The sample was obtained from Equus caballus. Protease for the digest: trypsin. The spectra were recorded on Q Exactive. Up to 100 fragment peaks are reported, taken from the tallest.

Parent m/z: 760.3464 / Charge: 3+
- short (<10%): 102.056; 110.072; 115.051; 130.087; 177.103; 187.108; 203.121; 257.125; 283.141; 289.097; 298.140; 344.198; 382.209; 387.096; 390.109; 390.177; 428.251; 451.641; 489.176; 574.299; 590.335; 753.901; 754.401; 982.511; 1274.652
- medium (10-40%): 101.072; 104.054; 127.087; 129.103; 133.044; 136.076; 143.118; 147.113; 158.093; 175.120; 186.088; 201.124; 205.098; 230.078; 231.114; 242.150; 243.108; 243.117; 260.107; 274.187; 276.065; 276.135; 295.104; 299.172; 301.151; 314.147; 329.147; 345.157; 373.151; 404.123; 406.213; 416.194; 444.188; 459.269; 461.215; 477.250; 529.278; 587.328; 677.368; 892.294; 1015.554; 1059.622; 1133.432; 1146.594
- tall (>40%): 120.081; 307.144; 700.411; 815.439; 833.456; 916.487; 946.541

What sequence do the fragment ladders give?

The precursor at m/z 760.3464, charge 3+, has a neutral mass of 2278.017 Da.

y fragments, read from the C-terminus, starting with one water and one proton (19.018):
y1 175.120: +156.102 = R
y2 274.187: +99.067 = V
y4 459.269: +185.082 = possibly A + N, or G + Q
y5 587.328: +128.059 = Q
y6 700.411: +113.083 = L/I
y7 815.439: +115.028 = D
y8 916.487: +101.048 = T
y9 1015.554: +99.067 = V
y10 1146.594: +131.040 = M
y11 1274.652: +128.058 = Q
Difference between MH+ and the last y ion: 1004.37 = residues left unassigned

The b series goes from the N-terminus, and its starting value is a proton (1.007):
b ion 115.051: +114.044 = a mass that would fit N, or G + G
b ion 230.078: +115.027 = D
b ion 329.147: +99.069 = V
b ion 489.176: +160.029 = C(+57.02)
b ion 892.294: +403.118 = residues left unassigned
b ion 1133.432: +241.138 = possibly L/I + Q

Given the precursor mass, the b ion at 892.294 and the y ion at 1274.652 break bonds that are 113.09 apart: L/I

Combined: [gap 114.044]DVC[+57.0215][gap 403.118]LQMVTDLQ[gap 185.082]VR. These steps give only the mass of each gap. Any L could be I.

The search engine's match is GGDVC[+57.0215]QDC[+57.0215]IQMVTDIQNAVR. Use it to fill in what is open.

114.044: GG, 114.043 by calculation
403.118: QDC[+57.0215], 403.116 by calculation
185.082: NA, 185.080 by calculation
Calculated mass 2278.014 Da; observed 2278.017 Da.

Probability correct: 0.99
Annotation: Q immonium 101.07, M immonium 104.05, b2 115.05, C(cam) immonium 133.04, y1-NH3 158.09, y1 175.12, b3 230.08, y2 274.19, a4 301.15, int(QNA) 314.15, b4 329.15, int(C[+57.0215]QD) 404.12, y4 459.27, b5 489.18, y5 587.33, y6 700.41, y7 815.44, b8 892.29, y8 916.49, y9 1015.55, b10 1133.43, y10 1146.59, y11 1274.65